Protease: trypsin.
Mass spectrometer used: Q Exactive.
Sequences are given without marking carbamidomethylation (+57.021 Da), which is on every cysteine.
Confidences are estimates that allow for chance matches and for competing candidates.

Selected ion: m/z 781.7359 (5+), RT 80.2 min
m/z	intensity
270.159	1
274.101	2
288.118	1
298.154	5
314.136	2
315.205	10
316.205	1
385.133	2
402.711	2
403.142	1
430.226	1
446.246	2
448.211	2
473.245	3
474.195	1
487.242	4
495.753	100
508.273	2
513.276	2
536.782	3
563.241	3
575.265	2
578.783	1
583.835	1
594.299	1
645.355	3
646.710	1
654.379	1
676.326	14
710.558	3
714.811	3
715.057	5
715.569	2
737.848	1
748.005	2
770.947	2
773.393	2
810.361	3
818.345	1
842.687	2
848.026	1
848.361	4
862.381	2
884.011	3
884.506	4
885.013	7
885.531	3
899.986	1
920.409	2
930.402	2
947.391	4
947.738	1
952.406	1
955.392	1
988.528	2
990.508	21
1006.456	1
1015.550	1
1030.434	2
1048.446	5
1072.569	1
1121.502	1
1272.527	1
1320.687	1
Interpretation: DASEASKEETPSEN(deam)GMNN(deam)GDHEVASEDGPSSVSKDPAK
Est. probability: 55%
Lower-ranked matches: DASEASKEETPSENGMN(deam)N(deam)GDHEVASEDGPSSVSKDPAK [15%]; DASEASKEETPSEN(deam)GMN(deam)NGDHEVASEDGPSSVSKDPAK [10%]; DASEASKEETPSENGMNN(deam)GDHEVASEDGPSSVSKDPAK picked at isotope +1 [5%]
Fragment ions, assuming the first:
- 315.205: y3
- 430.226: y4
- 645.355: y6
- 1015.550: y10
- 508.273: y10^2+
- 1072.569: y11
- 536.782: y11^2+
- 594.299: y12^2+
- 737.848: y15^2+
- 1006.456: y20^2+
- 810.361: y24^3+
- 1272.527: y25^2+
- 274.101: b3
- 403.142: b4
- 818.345: b8
- 947.391: b9
- 474.195: b9^2+
- 1048.446: b10
- 385.133: b4-H2O
- 1030.434: b10-H2O